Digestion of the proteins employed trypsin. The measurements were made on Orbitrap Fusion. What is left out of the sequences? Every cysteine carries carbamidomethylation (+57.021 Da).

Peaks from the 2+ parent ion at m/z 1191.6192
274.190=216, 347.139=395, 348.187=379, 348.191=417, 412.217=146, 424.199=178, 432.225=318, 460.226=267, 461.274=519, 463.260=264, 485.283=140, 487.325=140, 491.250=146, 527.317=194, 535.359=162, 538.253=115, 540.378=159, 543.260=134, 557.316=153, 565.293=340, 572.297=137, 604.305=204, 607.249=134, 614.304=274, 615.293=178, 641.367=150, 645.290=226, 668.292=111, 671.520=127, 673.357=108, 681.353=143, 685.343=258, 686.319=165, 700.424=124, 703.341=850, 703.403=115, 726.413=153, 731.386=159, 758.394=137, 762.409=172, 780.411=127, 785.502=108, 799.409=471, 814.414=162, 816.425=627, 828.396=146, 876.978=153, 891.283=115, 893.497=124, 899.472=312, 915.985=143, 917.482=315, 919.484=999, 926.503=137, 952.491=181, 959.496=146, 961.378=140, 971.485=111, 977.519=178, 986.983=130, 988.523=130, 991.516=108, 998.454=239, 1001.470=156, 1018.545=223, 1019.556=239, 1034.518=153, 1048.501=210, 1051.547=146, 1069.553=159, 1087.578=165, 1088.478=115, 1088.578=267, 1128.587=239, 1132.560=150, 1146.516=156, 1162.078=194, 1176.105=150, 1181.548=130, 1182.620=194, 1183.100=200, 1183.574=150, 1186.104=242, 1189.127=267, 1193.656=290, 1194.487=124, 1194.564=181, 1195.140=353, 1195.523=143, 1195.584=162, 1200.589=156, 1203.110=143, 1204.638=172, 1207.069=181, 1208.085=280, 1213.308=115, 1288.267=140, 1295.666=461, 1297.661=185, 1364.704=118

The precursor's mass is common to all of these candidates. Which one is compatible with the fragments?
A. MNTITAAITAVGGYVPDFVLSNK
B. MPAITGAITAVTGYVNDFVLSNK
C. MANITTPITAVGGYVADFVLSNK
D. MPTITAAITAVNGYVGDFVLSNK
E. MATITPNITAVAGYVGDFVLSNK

It is A, MNTITAAITAVGGYVPDFVLSNK.

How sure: 0.99
Matched peaks: 919.48 y8 | 703.34 b7 | 816.43 b8 | 461.27 y4 | 799.41 b8-NH3 | 1295.67 y12 | 347.14 b3 | 348.19 y3 | 432.23 a4 | 917.48 b9 | 899.47 b9-H2O | 614.30 b6-H2O | 460.23 b4 | 685.34 b7-H2O | 1019.56 y9 13C | 1018.55 y9 | 1183.10 prec-NH3++ | 1182.62 prec-H2O++ | 686.32 b7-NH3 | 1087.58 b11 | 1069.55 b11-H2O | 543.26 b5-H2O | 988.52 b10 | 1364.70 b14 | 971.49 b10-NH3